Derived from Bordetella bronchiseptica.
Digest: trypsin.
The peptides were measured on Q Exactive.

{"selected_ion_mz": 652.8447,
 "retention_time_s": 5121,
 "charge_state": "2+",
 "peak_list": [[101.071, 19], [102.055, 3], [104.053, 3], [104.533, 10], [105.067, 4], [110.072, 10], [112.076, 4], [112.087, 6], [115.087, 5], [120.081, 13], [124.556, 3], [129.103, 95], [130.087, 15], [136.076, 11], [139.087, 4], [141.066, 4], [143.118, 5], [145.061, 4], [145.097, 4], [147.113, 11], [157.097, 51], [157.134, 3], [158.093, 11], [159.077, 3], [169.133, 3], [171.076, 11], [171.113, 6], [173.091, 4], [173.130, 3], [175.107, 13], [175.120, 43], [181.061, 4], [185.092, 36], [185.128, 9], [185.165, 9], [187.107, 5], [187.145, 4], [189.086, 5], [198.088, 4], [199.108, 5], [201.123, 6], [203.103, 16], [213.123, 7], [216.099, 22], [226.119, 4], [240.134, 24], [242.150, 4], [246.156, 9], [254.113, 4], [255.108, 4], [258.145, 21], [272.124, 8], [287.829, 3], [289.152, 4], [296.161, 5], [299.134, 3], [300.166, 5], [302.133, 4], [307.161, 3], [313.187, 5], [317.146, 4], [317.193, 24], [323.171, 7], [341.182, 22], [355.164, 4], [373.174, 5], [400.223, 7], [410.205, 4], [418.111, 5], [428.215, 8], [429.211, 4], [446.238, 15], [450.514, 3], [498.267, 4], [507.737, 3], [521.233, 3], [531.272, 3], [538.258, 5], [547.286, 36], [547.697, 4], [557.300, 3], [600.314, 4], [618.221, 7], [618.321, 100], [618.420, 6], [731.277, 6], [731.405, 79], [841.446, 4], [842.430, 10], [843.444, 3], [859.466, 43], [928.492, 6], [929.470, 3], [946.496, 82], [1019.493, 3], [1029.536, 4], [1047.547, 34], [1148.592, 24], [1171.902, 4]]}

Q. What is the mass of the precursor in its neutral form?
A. (m/z − 1.00728) × 2 = 1303.675 Da.

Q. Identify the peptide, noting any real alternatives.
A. GVTTSQLATEAAR
Reliability: secure, 99%

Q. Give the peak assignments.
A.
m/z 175.120: y1
m/z 246.156: y2
m/z 317.193: y3
m/z 446.238: y4
m/z 547.286: y5
m/z 618.321: y6
m/z 731.405: y7
m/z 946.496: y9
m/z 1047.547: y10
m/z 1148.592: y11
m/z 157.097: b2
m/z 258.145: b3
m/z 158.093: y1-NH3
m/z 300.166: y3-NH3
m/z 429.211: y4-NH3
m/z 600.314: y6-H2O
m/z 928.492: y9-H2O
m/z 929.470: y9-NH3
m/z 1029.536: y10-H2O
m/z 139.087: b2-H2O
m/z 240.134: b3-H2O
m/z 341.182: b4-H2O
m/z 428.215: b5-H2O
m/z 841.446: b9-H2O
m/z 842.430: b9-NH3
m/z 129.103: a2
m/z 145.097: internal AT-CO
m/z 157.134: internal LA-CO
m/z 171.076: internal TS-H2O
m/z 173.091: internal AT
m/z 173.130: internal VT-CO
m/z 175.107: internal TT-CO
m/z 185.092: internal TT-H2O
m/z 185.128: internal LA
m/z 189.086: internal TS
m/z 198.088: internal SQ-H2O
m/z 201.123: internal VT
m/z 203.103: internal TT
m/z 216.099: internal SQ
m/z 242.150: internal QL
m/z 254.113: internal EAA-H2O
m/z 272.124: internal EAA
m/z 299.134: internal TSQ-H2O
m/z 302.133: internal ATE
m/z 313.187: internal QLA
m/z 317.146: internal TSQ
m/z 373.174: internal ATEA
m/z 101.071: immonium Q
m/z 102.055: immonium E
m/z 112.087: immonium R-NH3

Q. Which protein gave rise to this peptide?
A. Beta-ketoacyl-[acyl-carrier-protein] synthase III (fabH, Q7WD20), residues 59 to 71.

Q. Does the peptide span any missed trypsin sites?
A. Zero.